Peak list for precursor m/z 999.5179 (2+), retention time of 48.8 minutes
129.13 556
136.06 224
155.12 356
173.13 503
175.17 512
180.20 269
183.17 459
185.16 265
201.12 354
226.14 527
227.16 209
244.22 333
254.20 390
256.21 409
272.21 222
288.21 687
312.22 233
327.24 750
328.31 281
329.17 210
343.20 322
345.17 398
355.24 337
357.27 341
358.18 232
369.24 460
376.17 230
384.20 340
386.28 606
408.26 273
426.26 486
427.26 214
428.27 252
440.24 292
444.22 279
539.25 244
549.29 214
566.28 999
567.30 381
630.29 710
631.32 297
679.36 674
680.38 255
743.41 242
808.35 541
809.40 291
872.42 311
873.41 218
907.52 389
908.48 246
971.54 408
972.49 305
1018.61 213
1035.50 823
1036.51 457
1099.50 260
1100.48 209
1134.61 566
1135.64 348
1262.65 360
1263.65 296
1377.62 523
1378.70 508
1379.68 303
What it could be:
* VTATAIDQVQVELPM[Oxidation]PNR, probability 99%
Mods: oxidation on M15
Elemental formula: C85H144N24O29S
Explained intensity: 31%
Bonds covered: 10 of 17
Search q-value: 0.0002
Protein match: Maltose/maltodextrin import ATP-binding protein MalK (malK, P68188)
Location: 246-263
Protein's organism: Escherichia coli
Marked peaks: {"y5": 630.29, "y3": 386.28, "y1": 175.17, "a2": 173.13, "b5-H2O": 426.26, "b2-H2O": 183.17, "y8": 971.54, "b3-H2O": 254.20, "b2": 201.12, "b4-H2O": 355.24, "a3": 244.22, "y7": 872.42, "y8 M+1": 972.49, "y5 M+1": 631.32, "b5": 444.22, "y9": 1099.50, "b6-H2O": 539.25, "y6": 743.41, "b3": 272.21, "y7 M+1": 873.41, "y9 M+1": 1100.48}

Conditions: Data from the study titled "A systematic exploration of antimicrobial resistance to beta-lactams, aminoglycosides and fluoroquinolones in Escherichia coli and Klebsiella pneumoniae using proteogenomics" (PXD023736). The analysed material came from Escherichia coli. Clinical Escherichia coli and Klebsiella pneumoniae isolates were profiled by whole genome sequencing, broth microdilution susceptibility testing and shotgun proteomics to see which antimicrobial resistance proteins can be detected by LC-MS/MS and explain resistance to beta-lactams, aminoglycosides and fluoroquinolones. Protein abundances, including porins, were compared between resistant and susceptible isolates. The proteins had been digested by trypsin. Mass spectrometer Orbitrap Fusion Lumos, fragmentation HCD. Expect fragment mass errors of up to 0.5 m/z.